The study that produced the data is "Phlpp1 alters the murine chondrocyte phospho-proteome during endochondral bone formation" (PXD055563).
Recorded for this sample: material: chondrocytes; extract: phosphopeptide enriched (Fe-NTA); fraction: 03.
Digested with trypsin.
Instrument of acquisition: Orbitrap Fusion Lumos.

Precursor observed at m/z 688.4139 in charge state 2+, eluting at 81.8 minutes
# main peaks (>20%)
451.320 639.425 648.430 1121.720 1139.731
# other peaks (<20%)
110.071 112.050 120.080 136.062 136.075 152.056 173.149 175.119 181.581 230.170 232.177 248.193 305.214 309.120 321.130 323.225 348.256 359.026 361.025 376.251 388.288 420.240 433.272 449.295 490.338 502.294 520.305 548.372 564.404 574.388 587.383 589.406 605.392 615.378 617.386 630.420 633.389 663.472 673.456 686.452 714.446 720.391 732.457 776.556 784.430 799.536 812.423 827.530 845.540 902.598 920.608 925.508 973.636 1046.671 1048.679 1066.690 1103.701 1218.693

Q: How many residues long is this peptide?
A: Residue count: 7.

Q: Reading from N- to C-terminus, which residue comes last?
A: K (lysine).

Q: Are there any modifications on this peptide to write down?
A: Yes: a TMTpro tag on the N-terminus, phosphorylation on S3 and a TMTpro tag on K7.

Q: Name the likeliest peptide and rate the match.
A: (tmtpro)-AGS(ph)IVLK(tmtpro) (prob. 99%)

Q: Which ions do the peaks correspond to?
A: 305.21 is intact tag | 348.26 is a1 | 376.25 is b1 | 433.27 is b2 | 451.32 is y1 | 502.29 is b3-H3PO4 | 564.40 is y2 | 615.38 is b4-H3PO4 | 639.43 is precursor-H3PO4^2 | 663.47 is y3 | 714.45 is b5-H3PO4 | 776.56 is y4 | 784.43 is a5 | 812.42 is b5 | 827.53 is b6-H3PO4 | 902.60 is y6-H3PO4 | 925.51 is b6

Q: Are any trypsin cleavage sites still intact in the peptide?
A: It has none.